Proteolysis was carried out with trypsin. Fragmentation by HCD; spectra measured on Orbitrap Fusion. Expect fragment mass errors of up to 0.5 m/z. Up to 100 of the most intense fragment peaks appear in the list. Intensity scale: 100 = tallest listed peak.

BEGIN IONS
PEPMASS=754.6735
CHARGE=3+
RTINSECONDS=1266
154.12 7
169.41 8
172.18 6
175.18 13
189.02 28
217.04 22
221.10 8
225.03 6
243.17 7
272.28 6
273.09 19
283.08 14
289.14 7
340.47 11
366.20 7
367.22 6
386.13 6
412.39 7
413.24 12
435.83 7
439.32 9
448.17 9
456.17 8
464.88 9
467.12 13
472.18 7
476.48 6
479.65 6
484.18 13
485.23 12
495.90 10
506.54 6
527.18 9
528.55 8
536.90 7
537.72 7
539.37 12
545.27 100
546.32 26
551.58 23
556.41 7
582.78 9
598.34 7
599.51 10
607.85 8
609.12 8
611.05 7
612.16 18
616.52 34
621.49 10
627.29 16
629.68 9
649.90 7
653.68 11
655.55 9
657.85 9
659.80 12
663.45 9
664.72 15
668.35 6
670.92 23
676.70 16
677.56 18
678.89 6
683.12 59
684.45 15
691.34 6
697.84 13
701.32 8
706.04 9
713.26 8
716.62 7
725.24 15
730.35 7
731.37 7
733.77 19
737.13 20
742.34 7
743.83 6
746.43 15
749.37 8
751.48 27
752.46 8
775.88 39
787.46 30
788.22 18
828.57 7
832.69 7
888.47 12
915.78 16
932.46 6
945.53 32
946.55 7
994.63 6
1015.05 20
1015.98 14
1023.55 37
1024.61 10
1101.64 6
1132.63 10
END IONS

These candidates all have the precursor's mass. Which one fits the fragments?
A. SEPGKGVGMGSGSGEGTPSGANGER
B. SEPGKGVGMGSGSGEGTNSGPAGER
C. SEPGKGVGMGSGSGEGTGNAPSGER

Answer: C
The b and y ion matches total 12 for A, 12 for B and 16 for C.

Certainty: 0.99
Ion assignments:
y1: 175.18
y4: 448.17
y5: 545.27
y6: 616.52
y7: 730.35
y8: 787.46
y9: 888.47
y10: 945.53
y17 2+: 775.88
y23 2+: 1023.55
y23 3+: 683.12
b2: 217.04
b6: 556.41
b7: 655.55
y6-H2O: 598.34
b6-NH3: 539.37
a8: 684.45
y5 13C: 546.32